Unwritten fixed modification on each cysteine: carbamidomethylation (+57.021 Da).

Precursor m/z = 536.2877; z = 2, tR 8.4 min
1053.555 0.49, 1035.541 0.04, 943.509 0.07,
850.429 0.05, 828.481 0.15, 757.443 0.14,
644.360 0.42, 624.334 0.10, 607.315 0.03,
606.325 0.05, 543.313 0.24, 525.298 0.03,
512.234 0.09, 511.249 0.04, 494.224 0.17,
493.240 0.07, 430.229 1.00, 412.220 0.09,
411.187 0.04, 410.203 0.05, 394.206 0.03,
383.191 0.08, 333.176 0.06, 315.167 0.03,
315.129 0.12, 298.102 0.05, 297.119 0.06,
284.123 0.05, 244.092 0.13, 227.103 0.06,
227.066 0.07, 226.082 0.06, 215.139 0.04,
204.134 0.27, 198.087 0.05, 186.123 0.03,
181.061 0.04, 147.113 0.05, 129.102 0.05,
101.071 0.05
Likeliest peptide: QDALTLPEGK [99%]
Precursor error: +0.1 ppm | Observed mass: 1070.561 Da | Order not shown by the fragments: none
Peak labels:
101.071 a1
129.102 y1-H2O
147.113 y1
186.123 y2-H2O
204.134 y2
215.139 internal-LT
226.082 b2-H2O
227.066 b2-NH3
227.103 internal-PE
244.092 b2
284.123 internal-PEG
297.119 b3-H2O
298.102 b3-NH3
315.129 b3
315.167 y3-H2O
333.176 y3
410.203 b4-H2O
411.187 b4-NH3
412.220 y4-H2O
430.229 y4
511.249 b5-H2O
512.234 b5-NH3
525.298 y5-H2O
543.313 y5
624.334 b6-H2O
644.360 y6
757.443 y7
828.481 y8
850.429 b8-H2O
943.509 y9

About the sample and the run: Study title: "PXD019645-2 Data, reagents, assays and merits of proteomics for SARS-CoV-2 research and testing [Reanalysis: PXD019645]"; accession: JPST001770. The proteins were cleaved with trypsin. MS used: Orbitrap Fusion Lumos.